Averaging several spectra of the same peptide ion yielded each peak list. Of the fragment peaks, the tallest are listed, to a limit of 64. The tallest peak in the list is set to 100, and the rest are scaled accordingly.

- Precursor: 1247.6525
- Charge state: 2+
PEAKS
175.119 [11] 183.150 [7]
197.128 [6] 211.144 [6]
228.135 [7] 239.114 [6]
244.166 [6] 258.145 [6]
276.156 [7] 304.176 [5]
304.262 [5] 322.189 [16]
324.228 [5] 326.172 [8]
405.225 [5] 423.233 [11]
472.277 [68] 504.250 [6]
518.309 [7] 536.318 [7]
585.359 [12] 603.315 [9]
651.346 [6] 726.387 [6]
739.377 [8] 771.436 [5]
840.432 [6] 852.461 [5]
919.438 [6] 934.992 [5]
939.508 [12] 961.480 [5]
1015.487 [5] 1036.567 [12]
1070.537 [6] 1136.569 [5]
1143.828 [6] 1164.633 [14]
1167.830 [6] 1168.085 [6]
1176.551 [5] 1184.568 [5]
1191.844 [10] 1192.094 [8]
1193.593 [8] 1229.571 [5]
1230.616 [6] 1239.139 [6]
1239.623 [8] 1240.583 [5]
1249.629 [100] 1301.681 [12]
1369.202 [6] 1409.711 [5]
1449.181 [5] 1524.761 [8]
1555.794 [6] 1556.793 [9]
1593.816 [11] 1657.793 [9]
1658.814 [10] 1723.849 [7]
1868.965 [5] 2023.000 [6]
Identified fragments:
276.156  y2 +EK
472.277  y4 +PV
585.359  y5 +L
771.436  y6 +W
1555.794  y13
1036.567  y17(2+)
322.189  b3 +AIH
423.233  b4 +T
536.318  b5 +L
726.387  b6 +W[Trp->Kynurenin]
840.432  b7 +N
939.508  b8 +V
1409.711  b12
1524.761  b13 +D
1723.849  b15 +QA
2023.000  b17 +WL
258.145  y2-H2O
304.176  b3-H2O
405.225  b4-H2O
518.309  b5-H2O
1239.139  precursor-NH3(2+)
326.172  internal PVE
1239.623  precursor-NH3(2+) 13C
1556.793  y13 13C
Putative peptide: AIHTLW[Trp->Kynurenin]NVLDELDQAWLPVEK
Confidence: 0.99
Modified residues: oxidation to kynurenine on W6 | Molecular formula: C115H176N28O34 | Calculated mass: 2493.2904 Da | Explained intensity: 40% | Organism: Escherichia coli | Order not fixed by the main ion series: A1-H3, L9-L12, Q14-A15, P18-V19, E20-K21

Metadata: The sample was sourced from Escherichia coli. The data were collected using HCD fragmentation.